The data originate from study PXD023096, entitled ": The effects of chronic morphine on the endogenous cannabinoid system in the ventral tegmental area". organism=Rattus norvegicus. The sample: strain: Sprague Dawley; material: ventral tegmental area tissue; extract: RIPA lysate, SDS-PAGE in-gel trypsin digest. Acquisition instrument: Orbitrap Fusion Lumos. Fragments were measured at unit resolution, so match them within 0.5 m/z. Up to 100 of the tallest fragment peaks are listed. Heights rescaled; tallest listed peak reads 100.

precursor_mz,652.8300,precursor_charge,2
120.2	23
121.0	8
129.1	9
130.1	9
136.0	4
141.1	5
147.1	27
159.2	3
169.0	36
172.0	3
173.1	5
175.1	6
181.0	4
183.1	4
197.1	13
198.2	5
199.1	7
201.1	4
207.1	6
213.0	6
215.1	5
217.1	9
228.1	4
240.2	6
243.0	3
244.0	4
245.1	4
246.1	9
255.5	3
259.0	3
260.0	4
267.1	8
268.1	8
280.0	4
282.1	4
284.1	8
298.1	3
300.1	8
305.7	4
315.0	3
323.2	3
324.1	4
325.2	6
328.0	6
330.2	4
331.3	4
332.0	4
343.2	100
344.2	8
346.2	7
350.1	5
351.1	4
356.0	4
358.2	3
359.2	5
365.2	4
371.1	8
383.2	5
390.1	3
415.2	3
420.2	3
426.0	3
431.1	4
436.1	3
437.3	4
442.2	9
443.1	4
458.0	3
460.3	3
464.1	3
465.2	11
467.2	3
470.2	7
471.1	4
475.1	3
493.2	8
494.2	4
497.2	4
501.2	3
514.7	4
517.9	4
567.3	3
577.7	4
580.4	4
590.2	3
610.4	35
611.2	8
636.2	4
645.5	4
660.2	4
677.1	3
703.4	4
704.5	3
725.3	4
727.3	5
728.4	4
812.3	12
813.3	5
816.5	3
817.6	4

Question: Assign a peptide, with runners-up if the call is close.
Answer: [Ammonia-loss]-QSFFSDPAVPVK
Confidence: 99%
Not ruled out: none

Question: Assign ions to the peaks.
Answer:
mz,ion
120.2,immonium F
129.1,y1-H2O
130.1,y1-NH3
147.1,y1
181.0,b2-H2O
199.1,b2
228.1,y2-H2O
246.1,y2
325.2,y3-H2O
343.2,y3
346.2,b3
442.2,y4
465.2,a4
475.1,b4-H2O
493.2,b4
610.4,y6
611.2,y6 isotope
812.3,y8
813.3,y8 isotope

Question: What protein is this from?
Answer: Gamma-aminobutyric acid type B receptor subunit 1 (Gabbr1, Q9Z0U4), residues 340 to 351.

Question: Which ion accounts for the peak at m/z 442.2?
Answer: Ion y4 is the peak at m/z 442.2: the last 4 residues (VPVK), charge 1+.

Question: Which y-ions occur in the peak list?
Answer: y1, y2, y3, y4, y6 and y8.

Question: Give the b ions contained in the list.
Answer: b2, b3 and b4.